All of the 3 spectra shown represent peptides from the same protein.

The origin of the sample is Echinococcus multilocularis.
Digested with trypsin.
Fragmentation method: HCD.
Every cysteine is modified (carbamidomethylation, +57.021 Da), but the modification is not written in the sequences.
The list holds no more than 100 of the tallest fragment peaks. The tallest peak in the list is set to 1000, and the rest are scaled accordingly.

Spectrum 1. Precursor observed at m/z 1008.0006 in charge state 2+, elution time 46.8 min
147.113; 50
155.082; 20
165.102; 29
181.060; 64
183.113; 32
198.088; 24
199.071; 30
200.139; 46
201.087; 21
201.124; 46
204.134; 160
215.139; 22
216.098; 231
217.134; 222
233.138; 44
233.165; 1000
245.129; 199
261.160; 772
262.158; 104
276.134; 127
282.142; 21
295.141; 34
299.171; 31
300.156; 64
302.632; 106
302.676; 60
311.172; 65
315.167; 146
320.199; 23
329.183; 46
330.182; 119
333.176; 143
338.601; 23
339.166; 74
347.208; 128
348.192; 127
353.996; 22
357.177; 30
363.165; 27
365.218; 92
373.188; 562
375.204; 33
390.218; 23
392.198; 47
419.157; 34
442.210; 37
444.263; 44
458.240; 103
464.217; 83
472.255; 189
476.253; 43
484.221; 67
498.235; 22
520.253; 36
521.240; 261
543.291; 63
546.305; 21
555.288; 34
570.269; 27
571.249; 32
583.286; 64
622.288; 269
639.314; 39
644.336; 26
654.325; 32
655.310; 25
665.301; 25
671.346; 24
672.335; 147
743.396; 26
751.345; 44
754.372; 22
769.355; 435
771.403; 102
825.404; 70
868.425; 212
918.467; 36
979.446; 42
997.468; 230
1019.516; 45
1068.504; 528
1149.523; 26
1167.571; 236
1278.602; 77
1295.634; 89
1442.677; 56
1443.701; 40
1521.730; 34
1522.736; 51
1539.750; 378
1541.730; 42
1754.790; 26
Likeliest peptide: FLSQPFQVAEVFTGMEGK
Posterior probability: 99%
Explained peaks: 147.113 [y1]; 183.113 [LS-H2O internal]; 198.088 [SQ-H2O internal]; 201.087 [AE internal]; 201.124 [LS internal]; 204.134 [y2]; 216.098 [SQ internal]; 217.134 [PF-CO internal]; 233.165 [a2]; 245.129 [PF internal]; 261.160 [b2]; 276.134 [FQ internal]; 299.171 [QVA internal]; 300.156 [VAE internal]; 311.172 [LSQ-H2O internal]; 315.167 [y3-H2O]; 320.199 [a3]; 329.183 [LSQ internal]; 330.182 [b3-H2O]; 333.176 [y3]; 348.192 [b3]; 373.188 [QPF internal]; 375.204 [FQV internal]; 419.157 [TGME internal]; 458.240 [b4-H2O]; 464.217 [y4]; 472.255 [PFQV internal]; 476.253 [b4]; 521.240 [y5]; 543.291 [PFQVA internal]; 555.288 [b5-H2O]; 622.288 [y6]; 639.314 [y12-H2O 2+]; 672.335 [PFQVAE internal]; 751.345 [y7-H2O]; 769.355 [y7]; 825.404 [y15-H2O 2+]; 868.425 [y8]; 979.446 [y9-H2O]; 997.468 [y9]; 1068.504 [y10]; 1167.571 [y11]; 1278.602 [y12-NH3]; 1295.634 [y12]; 1521.730 [y14-H2O]; 1522.736 [y14-NH3]; 1539.750 [y14]

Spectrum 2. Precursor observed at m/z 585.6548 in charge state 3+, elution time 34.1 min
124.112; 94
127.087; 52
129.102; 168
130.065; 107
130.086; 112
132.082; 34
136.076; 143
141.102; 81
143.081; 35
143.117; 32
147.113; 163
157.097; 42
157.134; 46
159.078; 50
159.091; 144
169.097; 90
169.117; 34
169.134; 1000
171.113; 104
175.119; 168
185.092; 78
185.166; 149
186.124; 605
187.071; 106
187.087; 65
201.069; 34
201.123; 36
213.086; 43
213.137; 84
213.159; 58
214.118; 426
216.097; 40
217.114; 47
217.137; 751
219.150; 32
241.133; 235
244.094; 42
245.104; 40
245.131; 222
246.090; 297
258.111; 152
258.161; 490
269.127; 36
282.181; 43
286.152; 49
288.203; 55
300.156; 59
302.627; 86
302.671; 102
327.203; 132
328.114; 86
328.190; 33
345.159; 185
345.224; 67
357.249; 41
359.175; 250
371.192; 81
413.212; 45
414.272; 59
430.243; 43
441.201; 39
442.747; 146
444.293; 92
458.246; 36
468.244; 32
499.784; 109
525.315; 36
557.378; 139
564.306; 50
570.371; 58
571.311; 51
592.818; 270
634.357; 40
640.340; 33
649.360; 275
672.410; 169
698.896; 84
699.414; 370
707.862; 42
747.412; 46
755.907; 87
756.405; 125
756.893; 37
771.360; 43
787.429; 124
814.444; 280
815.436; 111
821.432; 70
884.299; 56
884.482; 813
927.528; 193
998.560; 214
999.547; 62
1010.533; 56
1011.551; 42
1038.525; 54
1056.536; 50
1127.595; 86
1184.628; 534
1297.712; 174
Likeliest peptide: IMNVIGEAIDERGPIK
Posterior probability: 99%
Explained peaks: 129.102 [y1-H2O]; 130.086 [y1-NH3]; 147.113 [y1]; 217.137 [a2]; 245.131 [b2]; 300.156 [IGE internal]; 327.203 [NVI internal]; 345.159 [MNV internal]; 357.249 [y3]; 359.175 [b3]; 371.192 [IGEA internal]; 414.272 [y4]; 458.246 [b4]; 499.784 [y9 2+]; 564.306 [y10 2+]; 570.371 [y5]; 592.818 [y11 2+]; 649.360 [y12 2+]; 698.896 [y13 2+]; 699.414 [y6]; 747.412 [y14-NH3 2+]; 755.907 [y14 2+]; 756.405 [y14 2+ isotope]; 814.444 [y7]; 821.432 [y15 2+]; 927.528 [y8]; 998.560 [y9]; 1038.525 [b10-H2O]; 1056.536 [b10]; 1127.595 [y10]; 1184.628 [y11]; 1297.712 [y12]
Further peaks fit a co-eluting peptide: WVPDDLVVAR/2 at m/z 585.32, with 175.119 [y1]; 345.224 [y3]; 444.293 [y4]; 557.378 [y5]; 787.429 [y7]; 884.482 [y8]

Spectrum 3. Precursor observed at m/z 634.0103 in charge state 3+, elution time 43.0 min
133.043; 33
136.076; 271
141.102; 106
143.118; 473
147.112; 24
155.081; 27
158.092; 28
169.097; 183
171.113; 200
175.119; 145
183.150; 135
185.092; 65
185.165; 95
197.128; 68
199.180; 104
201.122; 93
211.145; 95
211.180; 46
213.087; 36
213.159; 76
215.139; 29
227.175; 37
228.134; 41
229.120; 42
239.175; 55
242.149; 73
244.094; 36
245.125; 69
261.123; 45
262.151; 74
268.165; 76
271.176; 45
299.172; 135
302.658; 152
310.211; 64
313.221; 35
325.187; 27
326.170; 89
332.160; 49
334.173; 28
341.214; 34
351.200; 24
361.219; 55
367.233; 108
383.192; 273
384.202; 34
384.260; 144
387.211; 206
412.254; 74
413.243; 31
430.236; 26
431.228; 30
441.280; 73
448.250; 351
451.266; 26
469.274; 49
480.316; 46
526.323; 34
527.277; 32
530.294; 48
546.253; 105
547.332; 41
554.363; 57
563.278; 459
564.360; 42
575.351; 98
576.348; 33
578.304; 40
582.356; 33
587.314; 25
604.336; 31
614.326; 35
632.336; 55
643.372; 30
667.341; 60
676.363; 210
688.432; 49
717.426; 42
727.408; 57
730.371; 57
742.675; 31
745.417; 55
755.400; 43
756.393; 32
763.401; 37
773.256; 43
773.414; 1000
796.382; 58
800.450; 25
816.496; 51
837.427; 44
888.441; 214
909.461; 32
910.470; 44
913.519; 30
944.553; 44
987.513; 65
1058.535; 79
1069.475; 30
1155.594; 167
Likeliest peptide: GIAGLGIYPAVDPLDSVSR
Posterior probability: 99%
Explained peaks: 136.076 [imm(Y)]; 141.102 [PA-CO internal]; 143.118 [a2]; 158.092 [y1-NH3]; 169.097 [PA internal]; 171.113 [b2]; 175.119 [y1]; 183.150 [PL-CO internal]; 185.092 [DP-CO internal]; 201.122 [LD-CO internal]; 211.145 [PL internal]; 213.087 [DP internal]; 228.134 [GLG internal]; 229.120 [LD internal]; 242.149 [b3]; 245.125 [y2-NH3]; 261.123 [YP internal]; 262.151 [y2]; 268.165 [PAV internal]; 271.176 [a4]; 299.172 [b4]; 326.170 [DPL internal]; 332.160 [YPA internal]; 334.173 [GIY internal]; 361.219 [y3]; 383.192 [PAVD internal]; 384.260 [a5]; 387.211 [y7 2+]; 412.254 [b5]; 430.236 [y4-H2O]; 431.228 [y4-NH3]; 441.280 [a6]; 448.250 [y4]; 451.266 [b6-H2O]; 469.274 [b6]; 546.253 [y5-NH3]; 554.363 [a7]; 563.278 [y5]; 578.304 [y11 2+]; 582.356 [b7]; 676.363 [y6]; 717.426 [a8]; 727.408 [b8-H2O]; 745.417 [b8]; 755.400 [y7-H2O]; 756.393 [y7-NH3]; 773.414 [y7]; 888.441 [y8]; 913.519 [b10]; 987.513 [y9]; 1058.535 [y10]; 1155.594 [y11]
Further peaks fit a co-eluting peptide: IVEALIDQAQQLTLVSR/3 at m/z 633.03, with 213.159 [b2]; 526.323 [b5]; 575.351 [y5]; 688.432 [y6]; 816.496 [y7]; 944.553 [y8]

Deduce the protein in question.
ATP synthase subunit beta (EmuJ_000752000, A0A068YCF1).

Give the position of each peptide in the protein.
IMNVIGEAIDERGPIK (136-151), GIAGLGIYPAVDPLDSVSR (380-398), FLSQPFQVAEVFTGMEGK (459-476).

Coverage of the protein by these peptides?
53 of 524 residues, which is 10%.